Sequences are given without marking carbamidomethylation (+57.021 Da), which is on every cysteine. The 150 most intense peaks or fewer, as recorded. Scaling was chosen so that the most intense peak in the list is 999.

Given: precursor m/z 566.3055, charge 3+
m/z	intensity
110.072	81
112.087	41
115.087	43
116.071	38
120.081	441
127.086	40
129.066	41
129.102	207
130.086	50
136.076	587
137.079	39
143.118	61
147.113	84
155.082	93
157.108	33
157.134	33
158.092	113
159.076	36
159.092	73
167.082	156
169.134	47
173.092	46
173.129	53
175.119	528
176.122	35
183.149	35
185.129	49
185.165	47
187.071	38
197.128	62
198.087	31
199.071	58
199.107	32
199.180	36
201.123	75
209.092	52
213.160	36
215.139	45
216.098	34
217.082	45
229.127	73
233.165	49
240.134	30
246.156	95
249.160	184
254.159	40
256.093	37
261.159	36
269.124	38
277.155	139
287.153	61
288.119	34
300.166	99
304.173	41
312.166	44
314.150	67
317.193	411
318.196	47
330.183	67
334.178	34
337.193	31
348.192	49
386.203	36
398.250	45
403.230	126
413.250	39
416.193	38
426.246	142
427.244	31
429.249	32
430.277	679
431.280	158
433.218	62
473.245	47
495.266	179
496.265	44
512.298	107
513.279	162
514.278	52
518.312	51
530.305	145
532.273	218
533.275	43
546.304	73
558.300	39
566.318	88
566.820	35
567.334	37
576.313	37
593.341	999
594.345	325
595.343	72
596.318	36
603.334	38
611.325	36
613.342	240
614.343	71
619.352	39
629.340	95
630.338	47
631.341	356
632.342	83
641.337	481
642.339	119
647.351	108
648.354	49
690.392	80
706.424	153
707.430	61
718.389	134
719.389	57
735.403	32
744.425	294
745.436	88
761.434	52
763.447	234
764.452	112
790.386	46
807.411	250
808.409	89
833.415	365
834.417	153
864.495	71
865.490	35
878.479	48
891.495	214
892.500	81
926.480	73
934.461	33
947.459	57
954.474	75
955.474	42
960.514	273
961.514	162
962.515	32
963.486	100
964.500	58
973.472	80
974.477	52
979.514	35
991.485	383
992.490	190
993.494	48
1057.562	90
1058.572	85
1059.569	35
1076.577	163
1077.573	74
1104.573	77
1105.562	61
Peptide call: FRELTADTGLYLAAR
How sure: almost certain
Modifications: none; Formula: C76H121N21O23; Calculated monoisotopic mass: 1695.8944 Da; Share of listed intensity explained: 56%; Backbone bonds with an ion: 12 of 14; Precursor neutral mass: 1695.895 Da; Order taken from the database: F1-E3
Fragment ions: 175.119 y1 | 246.156 y2 | 317.193 y3 | 430.277 y4 | 593.341 y5 | 706.424 y6 | 763.447 y7 | 864.495 y8 | 979.514 y9 | 433.218 b3 | 546.304 b4 | 647.351 b5 | 718.389 b6 | 833.415 b7 | 934.461 b8 | 991.485 b9 | 1104.573 b10 | 157.108 y1-H2O | 158.092 y1-NH3 | 229.127 y2-NH3 | 300.166 y3-NH3 | 413.250 y4-NH3 | 287.153 b2-NH3 | 416.193 b3-NH3 | 629.340 b5-H2O | 973.472 b9-H2O | 518.312 a4 | 619.352 a5 | 690.392 a6 | 963.486 a9 | 1076.577 a10 | 155.082 internal TA-H2O | 157.134 internal LA-CO | 159.076 internal TG | 173.092 internal TA | 185.129 internal LA | 187.071 internal AD | 197.128 internal LT-H2O | 199.071 internal DT-H2O | 215.139 internal LT | 217.082 internal DT | 249.160 internal LY-CO | 277.155 internal LY | 288.119 internal TAD | 334.178 internal GLY | 348.192 internal YLA | 112.087 immonium R-NH3 | 120.081 immonium F | 136.076 immonium Y | 137.079 immonium Y+i | 176.122 y1+i | 318.196 y3+i | 431.280 y4+i | 594.345 y5+i | 595.343 y5+2i | 630.338 b5-H2O+i | 648.354 b5+i | 707.430 y6+i | 719.389 b6+i | 764.452 y7+i | 834.417 b7+i | 974.477 b9-H2O+i | 992.490 b9+i | 993.494 b9+2i | 1077.573 a10+i

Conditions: Sample conditions: run type: standard. Precursors were fragmented using HCD. No biological sample was used; the peptides were synthesised.